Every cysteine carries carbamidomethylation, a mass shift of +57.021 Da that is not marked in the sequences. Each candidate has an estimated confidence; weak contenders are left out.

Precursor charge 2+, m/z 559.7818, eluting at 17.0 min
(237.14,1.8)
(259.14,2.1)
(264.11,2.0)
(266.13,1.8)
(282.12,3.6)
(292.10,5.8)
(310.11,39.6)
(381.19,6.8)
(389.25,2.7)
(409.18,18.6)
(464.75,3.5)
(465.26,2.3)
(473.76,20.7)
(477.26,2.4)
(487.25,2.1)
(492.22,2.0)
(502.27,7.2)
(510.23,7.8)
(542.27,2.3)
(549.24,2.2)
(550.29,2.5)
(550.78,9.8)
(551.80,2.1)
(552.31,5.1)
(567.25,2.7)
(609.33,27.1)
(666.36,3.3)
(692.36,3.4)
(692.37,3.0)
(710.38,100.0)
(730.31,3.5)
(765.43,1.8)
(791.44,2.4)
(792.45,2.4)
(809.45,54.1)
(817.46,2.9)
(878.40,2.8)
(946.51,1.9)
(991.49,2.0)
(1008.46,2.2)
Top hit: DGHVTGYLTR (99%)
PTMs: none
Calculated mass: 1117.5516 Da
Explained intensity: 90%
Bonds covered: 7 of 9
Fragment ions:
ion	m/z
y6	710.38
y7	809.45
b3	310.11
y5	609.33
y8 2+	473.76
b4	409.18
p-H2O 2+	550.78
b5	510.23
y9 2+	502.27
a4	381.19
b3-H2O	292.10
y4	552.31
a3	282.12
b7	730.31
y8-H2O 2+	464.75
y6-H2O	692.37
b6	567.25
y3	389.25
y7-H2O	791.44
b6-H2O	549.24
y2-NH3	259.14
b5-H2O	492.22
y8	946.51
internal HV	237.14

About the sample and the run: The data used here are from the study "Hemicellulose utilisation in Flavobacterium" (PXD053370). The sample material stems from Flavobacterium sp. F52. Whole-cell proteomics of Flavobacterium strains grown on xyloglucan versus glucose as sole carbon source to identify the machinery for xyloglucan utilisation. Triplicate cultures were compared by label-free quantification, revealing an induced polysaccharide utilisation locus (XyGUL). Conditions of this sample: strain: DSM2064 (UW101); material: whole cells; medium: minimal A medium with xyloglucan. Digested with trypsin. MS/MS acquired on Orbitrap Fusion.